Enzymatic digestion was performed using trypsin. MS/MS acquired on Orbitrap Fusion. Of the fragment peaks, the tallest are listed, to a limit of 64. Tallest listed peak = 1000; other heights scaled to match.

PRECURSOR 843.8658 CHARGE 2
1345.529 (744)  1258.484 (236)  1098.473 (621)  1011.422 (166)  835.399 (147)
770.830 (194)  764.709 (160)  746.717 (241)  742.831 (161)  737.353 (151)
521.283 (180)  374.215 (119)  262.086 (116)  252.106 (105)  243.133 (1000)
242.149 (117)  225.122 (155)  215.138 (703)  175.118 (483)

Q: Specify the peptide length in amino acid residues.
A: Residue count: 14.

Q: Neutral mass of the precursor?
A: Take the m/z, subtract 1.00728, multiply what remains by 2, and you get 1685.717 Da.

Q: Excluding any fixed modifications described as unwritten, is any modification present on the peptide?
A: Yes. On the peptide: carbamidomethylation on C5 and carbamidomethylation on C8.

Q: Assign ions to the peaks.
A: 175.12 y1 +R; 374.22 y3 +QA; 521.28 y4 +F; 737.35 y6 +TD; 1011.42 y8 +NC(+57.02); 1098.47 y9 +S; 1258.48 y10 +C(+57.02); 1345.53 y11 +S; 243.13 b2 +EL; 770.83 y13-NH3(2+); 225.12 b2-H2O; 215.14 a2; 262.09 internal-C(+57.02)T

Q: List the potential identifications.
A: ELVSC(+57.02)SNC(+57.02)TDFQAR
Chance of being right: 0.99

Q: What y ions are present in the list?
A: y1, y3, y4, y6, y8, y9, y10 and y11.

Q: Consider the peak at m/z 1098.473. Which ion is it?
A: The ion observed at m/z 1098.473 is y9. It represents the last 9 residues (SNCTDFQAR), charge 1+.

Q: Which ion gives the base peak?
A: You are looking at b2 at m/z 243.133, which corresponds to the first 2 residues (EL), charge 1+.

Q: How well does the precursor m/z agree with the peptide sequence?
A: m/z calculated: 843.8642. Resulting error: +2.0 ppm.